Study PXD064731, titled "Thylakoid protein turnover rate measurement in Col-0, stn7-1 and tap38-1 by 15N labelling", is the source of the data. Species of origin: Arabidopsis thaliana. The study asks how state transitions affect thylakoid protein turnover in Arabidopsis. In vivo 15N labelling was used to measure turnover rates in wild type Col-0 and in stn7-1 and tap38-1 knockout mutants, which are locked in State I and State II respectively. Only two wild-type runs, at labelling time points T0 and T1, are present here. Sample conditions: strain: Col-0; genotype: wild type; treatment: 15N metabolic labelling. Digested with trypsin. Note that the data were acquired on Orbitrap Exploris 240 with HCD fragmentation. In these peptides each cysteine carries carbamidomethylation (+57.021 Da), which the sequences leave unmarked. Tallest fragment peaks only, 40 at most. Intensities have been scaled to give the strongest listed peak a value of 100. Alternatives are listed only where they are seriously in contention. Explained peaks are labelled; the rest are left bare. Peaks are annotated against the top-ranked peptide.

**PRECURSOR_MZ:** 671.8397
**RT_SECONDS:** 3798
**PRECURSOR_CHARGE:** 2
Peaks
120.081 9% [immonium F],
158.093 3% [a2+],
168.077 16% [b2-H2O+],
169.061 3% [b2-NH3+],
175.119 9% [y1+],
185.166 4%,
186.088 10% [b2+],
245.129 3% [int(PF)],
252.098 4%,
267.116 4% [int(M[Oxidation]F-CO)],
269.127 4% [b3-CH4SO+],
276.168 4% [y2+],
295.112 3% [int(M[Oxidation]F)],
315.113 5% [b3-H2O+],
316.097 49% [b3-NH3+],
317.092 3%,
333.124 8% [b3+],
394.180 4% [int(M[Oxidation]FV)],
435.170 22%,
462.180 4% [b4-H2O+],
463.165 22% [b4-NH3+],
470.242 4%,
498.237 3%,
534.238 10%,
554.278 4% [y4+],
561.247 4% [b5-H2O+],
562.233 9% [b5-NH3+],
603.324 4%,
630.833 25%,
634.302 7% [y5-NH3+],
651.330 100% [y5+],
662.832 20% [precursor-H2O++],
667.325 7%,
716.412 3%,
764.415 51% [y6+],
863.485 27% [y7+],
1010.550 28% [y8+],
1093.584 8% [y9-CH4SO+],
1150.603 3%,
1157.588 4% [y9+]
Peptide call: QGM[Oxidation]FVIPFMTR 99%
Modifications: oxidation on M3
Chemical formula: C61H95N15O15S2
Precursor error: +5.6 ppm
Explained intensity: 82%
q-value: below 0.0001
Source protein: Photosystem II CP47 reaction center protein (psbB, P56777)
Residues: 58-68
Species: Arabidopsis thaliana
Neutral mass: 1341.665 Da